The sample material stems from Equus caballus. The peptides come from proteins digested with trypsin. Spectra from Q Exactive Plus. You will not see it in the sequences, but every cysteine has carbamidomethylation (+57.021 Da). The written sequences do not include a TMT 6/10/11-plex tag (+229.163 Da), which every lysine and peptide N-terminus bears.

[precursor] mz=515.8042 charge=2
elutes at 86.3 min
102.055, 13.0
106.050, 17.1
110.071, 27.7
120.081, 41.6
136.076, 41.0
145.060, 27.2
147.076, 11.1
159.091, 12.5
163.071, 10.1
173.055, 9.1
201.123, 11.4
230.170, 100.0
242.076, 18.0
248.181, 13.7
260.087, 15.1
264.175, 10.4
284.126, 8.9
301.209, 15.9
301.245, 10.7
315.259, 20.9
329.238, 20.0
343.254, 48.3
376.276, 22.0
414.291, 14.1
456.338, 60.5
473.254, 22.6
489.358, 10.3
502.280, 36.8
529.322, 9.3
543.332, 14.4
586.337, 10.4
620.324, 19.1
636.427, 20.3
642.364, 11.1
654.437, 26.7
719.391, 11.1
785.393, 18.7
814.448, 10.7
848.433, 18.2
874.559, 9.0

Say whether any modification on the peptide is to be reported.
No modification to report.

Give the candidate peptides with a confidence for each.
ILPTVDGS
How sure: 99%

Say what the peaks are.
106.050: y1
145.060: y2-H2O
163.071: y2
230.170: cleaved tag
260.087: y3-H2O
315.259: a1
343.254: b1
456.338: b2
636.427: b4-H2O
654.437: b4

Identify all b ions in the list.
b1, b2 and b4.

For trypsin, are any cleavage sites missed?
No.

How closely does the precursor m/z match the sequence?
Against the calculated m/z of 515.8027, the error is +2.8 ppm.

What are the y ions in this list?
y1 and y2.